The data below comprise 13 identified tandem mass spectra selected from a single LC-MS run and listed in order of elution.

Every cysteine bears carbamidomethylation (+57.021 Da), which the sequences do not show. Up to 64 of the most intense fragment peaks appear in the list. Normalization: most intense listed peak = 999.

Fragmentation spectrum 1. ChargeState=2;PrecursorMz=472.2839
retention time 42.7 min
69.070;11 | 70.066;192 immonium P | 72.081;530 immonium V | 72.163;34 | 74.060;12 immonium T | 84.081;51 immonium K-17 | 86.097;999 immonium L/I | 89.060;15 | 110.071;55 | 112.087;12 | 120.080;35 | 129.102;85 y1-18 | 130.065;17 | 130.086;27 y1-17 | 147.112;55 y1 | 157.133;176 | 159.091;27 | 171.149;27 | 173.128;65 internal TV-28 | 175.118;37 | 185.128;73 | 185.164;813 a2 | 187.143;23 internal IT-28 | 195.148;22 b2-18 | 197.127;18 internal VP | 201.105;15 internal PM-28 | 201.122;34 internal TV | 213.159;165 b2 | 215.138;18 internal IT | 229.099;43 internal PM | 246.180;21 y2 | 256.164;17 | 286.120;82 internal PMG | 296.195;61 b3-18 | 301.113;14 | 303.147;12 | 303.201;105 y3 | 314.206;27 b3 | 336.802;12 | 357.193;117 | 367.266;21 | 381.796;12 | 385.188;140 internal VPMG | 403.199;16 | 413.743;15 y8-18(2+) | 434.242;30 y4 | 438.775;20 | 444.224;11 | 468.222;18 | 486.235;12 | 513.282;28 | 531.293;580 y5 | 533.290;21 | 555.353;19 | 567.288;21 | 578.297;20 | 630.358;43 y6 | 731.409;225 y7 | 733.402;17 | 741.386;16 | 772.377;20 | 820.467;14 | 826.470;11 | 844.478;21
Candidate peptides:
* VITVPMGVK 99%
Theoretical neutral mass: 942.5572 Da | Mass error: -4.2 ppm | Share of listed intensity explained: 82% | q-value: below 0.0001 | Protein: Dihydroorotate dehydrogenase (pyrD, A0A0K2G972) | Neutral mass: 942.553 Da

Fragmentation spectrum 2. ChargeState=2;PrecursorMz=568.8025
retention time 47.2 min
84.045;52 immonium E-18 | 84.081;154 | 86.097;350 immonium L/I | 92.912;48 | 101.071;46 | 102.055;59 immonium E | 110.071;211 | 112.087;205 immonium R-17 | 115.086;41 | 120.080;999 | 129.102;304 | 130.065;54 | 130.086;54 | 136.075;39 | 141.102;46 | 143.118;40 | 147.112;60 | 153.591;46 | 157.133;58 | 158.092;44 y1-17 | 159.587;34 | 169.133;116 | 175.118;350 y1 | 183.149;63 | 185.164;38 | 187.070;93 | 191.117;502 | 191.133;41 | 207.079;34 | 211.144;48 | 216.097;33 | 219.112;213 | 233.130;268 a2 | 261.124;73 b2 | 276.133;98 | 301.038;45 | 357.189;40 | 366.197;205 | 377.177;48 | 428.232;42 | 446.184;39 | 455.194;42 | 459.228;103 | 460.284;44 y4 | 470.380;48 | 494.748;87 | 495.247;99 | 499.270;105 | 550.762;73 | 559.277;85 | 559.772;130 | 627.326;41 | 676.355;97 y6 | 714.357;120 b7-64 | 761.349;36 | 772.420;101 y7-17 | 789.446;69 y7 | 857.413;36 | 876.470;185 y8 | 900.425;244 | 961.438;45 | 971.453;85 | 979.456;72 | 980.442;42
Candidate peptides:
* M[Oxidation]ISLSETLAR 98%
Theoretical neutral mass: 1135.5907 Da | Mass error: -0.2 ppm | Share of listed intensity explained: 28% | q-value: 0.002 | Protein: Nicotinate-nucleotide--dimethylbenzimidazole phosphoribosyltransferase (cobT, A0A0K2GCC8) | Neutral mass: 1135.590 Da

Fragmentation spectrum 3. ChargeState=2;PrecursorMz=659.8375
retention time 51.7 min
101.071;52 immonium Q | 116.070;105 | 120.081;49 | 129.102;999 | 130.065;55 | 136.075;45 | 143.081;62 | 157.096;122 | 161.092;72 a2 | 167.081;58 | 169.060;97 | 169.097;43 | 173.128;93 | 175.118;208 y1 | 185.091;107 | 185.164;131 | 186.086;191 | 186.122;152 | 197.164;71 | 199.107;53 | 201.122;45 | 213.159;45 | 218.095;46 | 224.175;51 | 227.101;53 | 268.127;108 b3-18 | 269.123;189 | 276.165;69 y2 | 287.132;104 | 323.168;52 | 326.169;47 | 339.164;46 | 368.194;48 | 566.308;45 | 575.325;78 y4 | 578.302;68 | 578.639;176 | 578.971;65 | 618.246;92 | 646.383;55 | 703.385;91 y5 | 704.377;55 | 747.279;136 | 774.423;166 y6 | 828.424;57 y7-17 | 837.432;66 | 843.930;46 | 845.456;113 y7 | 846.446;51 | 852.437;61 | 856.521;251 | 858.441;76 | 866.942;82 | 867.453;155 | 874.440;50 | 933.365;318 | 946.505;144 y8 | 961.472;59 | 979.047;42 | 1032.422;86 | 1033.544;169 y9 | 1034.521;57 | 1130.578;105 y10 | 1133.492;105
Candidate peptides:
* STPSTAAQWLTR 99%
Theoretical neutral mass: 1317.6677 Da | Mass error: -5.5 ppm | Share of listed intensity explained: 21% | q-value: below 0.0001 | Protein: Uncharacterized protein (NITMOv2_1004, A0A0K2G8Z6) | Neutral mass: 1317.660 Da

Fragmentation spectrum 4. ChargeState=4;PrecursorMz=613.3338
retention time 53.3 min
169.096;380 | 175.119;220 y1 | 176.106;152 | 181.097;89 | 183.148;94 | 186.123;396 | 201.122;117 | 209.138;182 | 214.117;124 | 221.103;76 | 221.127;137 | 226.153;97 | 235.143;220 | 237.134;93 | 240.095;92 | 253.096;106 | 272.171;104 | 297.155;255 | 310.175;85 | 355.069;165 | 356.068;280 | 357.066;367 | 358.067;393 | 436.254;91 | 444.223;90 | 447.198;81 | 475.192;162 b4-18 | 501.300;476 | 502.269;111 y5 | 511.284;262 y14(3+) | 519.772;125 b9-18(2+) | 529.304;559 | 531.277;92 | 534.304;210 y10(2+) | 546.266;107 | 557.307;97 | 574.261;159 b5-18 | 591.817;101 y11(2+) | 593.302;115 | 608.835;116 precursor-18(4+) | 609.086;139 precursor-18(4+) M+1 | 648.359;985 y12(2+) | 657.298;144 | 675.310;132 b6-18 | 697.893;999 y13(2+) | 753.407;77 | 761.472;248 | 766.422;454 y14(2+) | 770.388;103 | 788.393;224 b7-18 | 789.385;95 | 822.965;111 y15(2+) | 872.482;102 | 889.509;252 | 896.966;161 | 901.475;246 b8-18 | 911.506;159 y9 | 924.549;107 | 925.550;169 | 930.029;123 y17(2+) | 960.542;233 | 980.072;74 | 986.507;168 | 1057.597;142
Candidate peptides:
* EPEHVTLIHVIDRPAIQAAQGR 90%
Theoretical neutral mass: 2449.3190 Da | Mass error: -5.3 ppm | Share of listed intensity explained: 39% | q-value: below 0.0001 | Protein: Putative Universal stress protein (NITMOv2_3861, A0A0K2GH07) | Neutral mass: 2449.306 Da

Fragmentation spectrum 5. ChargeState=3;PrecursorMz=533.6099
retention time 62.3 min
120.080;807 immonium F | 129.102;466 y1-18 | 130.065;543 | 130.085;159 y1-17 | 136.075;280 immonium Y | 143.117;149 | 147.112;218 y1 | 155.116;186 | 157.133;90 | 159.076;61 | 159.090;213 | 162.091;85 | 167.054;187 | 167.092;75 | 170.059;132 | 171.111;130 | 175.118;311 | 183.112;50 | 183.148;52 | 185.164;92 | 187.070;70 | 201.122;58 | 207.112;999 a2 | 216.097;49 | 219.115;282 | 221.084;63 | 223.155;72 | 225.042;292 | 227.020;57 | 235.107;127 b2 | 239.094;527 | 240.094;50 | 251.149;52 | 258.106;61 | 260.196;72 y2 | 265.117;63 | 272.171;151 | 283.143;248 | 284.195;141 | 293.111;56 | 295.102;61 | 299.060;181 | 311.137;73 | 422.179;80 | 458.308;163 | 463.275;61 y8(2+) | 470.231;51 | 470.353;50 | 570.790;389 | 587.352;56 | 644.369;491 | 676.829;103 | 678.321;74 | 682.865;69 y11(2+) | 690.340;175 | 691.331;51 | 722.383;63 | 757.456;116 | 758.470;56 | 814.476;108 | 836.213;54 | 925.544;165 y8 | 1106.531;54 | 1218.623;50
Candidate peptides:
* SFFYEPDRSPILK 90%
Theoretical neutral mass: 1597.8140 Da | Mass error: -3.9 ppm | Share of listed intensity explained: 32% | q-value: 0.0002 | Protein: (Glutamate-ammonia-ligase) adenylyltransferase, subunit B (glnEb, A0A0K2G9U0) | Neutral mass: 1597.808 Da
Further peaks fit a co-eluting peptide: VALVTGGNAGIGEAIVR, charge 3, m/z 532.97; its peaks: b2 171.111, y1 175.118, b3 284.195, y4 458.308, y5 587.352, y6 644.369, y7 757.456, y8 814.476

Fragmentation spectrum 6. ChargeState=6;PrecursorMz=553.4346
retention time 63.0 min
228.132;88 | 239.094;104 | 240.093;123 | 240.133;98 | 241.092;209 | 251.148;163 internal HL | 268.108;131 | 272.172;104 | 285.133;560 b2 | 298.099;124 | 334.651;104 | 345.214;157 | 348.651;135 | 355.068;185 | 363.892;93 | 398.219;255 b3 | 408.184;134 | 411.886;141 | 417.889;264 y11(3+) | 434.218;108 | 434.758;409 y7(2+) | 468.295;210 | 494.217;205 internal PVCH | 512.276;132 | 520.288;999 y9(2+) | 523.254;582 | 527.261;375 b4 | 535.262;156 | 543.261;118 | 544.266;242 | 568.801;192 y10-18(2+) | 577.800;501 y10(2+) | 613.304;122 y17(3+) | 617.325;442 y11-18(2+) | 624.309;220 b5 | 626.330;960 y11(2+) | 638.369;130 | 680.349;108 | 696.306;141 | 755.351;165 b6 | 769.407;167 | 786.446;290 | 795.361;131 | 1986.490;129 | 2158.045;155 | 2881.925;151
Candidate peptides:
* FHLEPMETPVCHMAVVADPDGNSVTIHRR 90%
Theoretical neutral mass: 3314.5747 Da | Mass error: -3.2 ppm | Share of listed intensity explained: 54% | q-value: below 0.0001 | Protein: Putative Lactoylglutathione lyase (NITMOv2_0453, A0A0K2G7P0) | Neutral mass: 3314.564 Da

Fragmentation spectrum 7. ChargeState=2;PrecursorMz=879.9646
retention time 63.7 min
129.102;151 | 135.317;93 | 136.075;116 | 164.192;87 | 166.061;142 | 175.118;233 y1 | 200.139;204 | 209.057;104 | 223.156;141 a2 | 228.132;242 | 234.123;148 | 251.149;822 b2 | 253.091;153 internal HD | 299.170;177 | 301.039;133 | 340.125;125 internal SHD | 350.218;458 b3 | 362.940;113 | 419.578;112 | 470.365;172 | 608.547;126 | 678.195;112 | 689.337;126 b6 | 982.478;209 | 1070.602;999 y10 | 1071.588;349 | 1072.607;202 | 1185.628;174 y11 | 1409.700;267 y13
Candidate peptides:
* LHVSHDPEAAMVALIR 90%
Theoretical neutral mass: 1757.9247 Da | Mass error: -5.7 ppm | Share of listed intensity explained: 54% | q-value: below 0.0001 | Protein: Csm6 6H domain-containing protein (NITMOv2_4618, A0A0K2GJ71) | Neutral mass: 1757.915 Da

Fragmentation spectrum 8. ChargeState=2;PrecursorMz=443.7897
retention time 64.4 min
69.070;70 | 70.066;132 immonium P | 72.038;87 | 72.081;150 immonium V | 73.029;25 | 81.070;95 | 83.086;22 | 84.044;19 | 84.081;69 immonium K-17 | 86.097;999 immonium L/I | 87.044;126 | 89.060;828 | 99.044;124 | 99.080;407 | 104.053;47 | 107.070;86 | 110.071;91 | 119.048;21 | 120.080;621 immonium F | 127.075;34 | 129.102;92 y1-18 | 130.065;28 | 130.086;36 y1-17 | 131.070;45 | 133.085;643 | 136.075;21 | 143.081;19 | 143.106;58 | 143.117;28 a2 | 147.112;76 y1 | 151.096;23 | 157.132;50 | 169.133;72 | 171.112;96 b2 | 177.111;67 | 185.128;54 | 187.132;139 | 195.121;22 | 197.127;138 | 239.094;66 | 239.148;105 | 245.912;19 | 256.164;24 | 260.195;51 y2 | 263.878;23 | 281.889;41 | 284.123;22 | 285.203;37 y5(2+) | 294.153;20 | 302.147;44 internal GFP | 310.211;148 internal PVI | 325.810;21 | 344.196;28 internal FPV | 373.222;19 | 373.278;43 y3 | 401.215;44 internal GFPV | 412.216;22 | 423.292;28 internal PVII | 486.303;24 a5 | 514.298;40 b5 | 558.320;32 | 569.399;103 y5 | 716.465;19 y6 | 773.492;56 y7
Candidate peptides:
* IGFPVIIK 99%
Theoretical neutral mass: 885.5688 Da | Mass error: -4.4 ppm | Share of listed intensity explained: 43% | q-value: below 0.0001 | Protein: Biotin carboxylase (accC, A0A0K2GCB2) | Neutral mass: 885.565 Da

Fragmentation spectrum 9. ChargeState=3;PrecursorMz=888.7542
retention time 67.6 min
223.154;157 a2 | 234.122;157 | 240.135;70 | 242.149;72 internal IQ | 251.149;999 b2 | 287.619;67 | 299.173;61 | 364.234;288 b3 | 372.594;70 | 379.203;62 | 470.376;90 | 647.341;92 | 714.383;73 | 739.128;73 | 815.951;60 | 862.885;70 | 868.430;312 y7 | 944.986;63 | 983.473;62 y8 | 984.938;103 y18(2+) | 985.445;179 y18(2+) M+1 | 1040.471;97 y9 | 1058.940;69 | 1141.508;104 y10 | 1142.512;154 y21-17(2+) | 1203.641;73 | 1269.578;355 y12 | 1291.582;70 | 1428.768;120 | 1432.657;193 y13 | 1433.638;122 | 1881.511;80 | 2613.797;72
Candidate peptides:
* LHIQGFPTSNHYGATGDGLCLSYR 90%
Theoretical neutral mass: 2663.2551 Da | Mass error: -5.4 ppm | Share of listed intensity explained: 66% | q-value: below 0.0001 | Protein: Succinate dehydrogenase/fumarate reductase, flavoprotein subunit (sdhA or nadB, A0A0K2G833) | Neutral mass: 2663.241 Da

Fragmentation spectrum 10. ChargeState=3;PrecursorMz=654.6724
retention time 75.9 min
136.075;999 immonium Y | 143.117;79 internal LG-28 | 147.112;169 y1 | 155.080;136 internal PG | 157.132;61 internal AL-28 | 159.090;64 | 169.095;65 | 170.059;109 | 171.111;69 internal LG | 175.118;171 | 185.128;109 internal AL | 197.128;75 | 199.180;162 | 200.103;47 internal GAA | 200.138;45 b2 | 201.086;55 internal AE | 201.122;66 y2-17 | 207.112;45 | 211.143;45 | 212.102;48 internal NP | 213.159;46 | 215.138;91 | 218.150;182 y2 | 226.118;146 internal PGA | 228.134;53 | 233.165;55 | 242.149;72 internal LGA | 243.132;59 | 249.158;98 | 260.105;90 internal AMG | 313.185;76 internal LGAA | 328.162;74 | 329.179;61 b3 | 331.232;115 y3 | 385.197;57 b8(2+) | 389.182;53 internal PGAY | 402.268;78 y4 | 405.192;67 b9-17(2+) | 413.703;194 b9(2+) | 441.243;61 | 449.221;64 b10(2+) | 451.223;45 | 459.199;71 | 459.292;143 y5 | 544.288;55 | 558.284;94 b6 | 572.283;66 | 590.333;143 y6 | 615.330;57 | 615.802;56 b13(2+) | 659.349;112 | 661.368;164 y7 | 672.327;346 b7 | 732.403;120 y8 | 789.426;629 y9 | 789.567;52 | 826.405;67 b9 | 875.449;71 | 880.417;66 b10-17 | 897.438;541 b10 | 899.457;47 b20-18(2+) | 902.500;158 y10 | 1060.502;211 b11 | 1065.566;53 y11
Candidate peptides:
* KAESAANPGAYLGAAMGALAK 99%
Theoretical neutral mass: 1961.0040 Da | Mass error: -4.4 ppm | Share of listed intensity explained: 77% | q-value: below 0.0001 | Protein: Glucose-6-phosphate isomerase (NITMOv2_0275, A0A0K2G769) | Neutral mass: 1960.995 Da

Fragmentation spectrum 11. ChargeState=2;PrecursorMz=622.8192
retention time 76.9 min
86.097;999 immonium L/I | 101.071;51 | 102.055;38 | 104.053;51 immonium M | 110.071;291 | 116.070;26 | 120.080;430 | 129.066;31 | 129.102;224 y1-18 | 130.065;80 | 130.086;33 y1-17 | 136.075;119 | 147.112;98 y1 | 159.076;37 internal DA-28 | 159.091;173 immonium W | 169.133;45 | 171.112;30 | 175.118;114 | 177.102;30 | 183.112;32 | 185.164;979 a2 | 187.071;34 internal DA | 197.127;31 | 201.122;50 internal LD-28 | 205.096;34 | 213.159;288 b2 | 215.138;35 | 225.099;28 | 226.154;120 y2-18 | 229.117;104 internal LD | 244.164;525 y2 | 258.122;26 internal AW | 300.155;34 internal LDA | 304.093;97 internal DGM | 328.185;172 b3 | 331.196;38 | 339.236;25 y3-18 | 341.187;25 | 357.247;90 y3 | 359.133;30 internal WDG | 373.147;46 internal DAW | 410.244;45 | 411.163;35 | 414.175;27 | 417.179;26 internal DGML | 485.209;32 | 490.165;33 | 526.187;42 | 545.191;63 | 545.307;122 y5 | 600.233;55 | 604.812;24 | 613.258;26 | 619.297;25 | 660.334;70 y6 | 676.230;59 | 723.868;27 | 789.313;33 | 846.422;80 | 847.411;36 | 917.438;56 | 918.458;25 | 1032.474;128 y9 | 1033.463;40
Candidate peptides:
* VLDAWDGMLPK 99%
Theoretical neutral mass: 1243.6271 Da | Mass error: -2.6 ppm | Share of listed intensity explained: 67% | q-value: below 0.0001 | Protein: Glutamate synthase [NADPH] large chain (gltB, A0A0K2GHL8) | Neutral mass: 1243.624 Da

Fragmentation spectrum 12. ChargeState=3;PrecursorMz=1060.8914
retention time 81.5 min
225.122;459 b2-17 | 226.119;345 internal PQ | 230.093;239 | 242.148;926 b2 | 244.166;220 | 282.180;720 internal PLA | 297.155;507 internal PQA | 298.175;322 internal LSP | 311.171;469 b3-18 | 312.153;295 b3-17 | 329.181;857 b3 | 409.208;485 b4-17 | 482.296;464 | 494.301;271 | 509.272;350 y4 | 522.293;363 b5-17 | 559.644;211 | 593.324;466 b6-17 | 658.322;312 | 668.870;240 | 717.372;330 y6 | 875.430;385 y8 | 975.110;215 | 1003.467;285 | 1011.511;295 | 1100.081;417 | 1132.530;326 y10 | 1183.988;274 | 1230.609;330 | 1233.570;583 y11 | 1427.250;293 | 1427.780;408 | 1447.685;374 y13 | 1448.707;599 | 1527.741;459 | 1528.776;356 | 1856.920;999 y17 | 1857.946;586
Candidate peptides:
* QLSPLALMEGGVKPQAITLTEQGTHAYQAK 90%
Theoretical neutral mass: 3179.6649 Da | Mass error: -3.9 ppm | Share of listed intensity explained: 60% | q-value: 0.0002 | Protein: Uncharacterized protein (NITMOv2_1456, A0A0K2GAA6) | Neutral mass: 3179.652 Da

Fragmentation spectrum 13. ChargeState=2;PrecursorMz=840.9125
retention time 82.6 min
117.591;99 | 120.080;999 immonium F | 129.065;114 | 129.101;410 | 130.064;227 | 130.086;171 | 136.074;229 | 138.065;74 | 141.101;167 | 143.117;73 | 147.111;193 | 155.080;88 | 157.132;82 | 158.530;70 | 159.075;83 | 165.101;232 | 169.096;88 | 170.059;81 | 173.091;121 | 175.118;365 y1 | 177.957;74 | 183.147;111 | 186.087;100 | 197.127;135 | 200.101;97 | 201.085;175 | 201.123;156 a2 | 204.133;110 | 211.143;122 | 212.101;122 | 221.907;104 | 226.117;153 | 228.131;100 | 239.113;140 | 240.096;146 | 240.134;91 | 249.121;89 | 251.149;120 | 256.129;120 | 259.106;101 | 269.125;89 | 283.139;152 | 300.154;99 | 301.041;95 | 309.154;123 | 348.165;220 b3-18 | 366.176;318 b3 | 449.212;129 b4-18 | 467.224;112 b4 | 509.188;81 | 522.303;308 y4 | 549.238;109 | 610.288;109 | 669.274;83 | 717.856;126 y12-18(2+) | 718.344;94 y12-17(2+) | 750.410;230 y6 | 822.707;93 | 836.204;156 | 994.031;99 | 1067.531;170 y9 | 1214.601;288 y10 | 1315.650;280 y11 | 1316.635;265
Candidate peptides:
* DLHTFTTDLDVTFR 90%
Theoretical neutral mass: 1679.8155 Da | Mass error: -3.0 ppm | Share of listed intensity explained: 37% | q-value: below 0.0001 | Protein: Indole-3-glycerol phosphate synthase (trpC, A0A0K2GCM6) | Neutral mass: 1679.810 Da

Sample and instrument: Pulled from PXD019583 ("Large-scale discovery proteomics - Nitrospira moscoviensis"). The sample is from Nitrospira moscoviensis. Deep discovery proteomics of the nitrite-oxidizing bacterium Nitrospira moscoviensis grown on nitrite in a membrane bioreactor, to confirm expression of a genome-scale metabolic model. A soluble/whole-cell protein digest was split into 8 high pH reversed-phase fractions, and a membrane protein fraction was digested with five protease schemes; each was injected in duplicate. Proteins were digested with trypsin. Spectra were acquired on Q Exactive.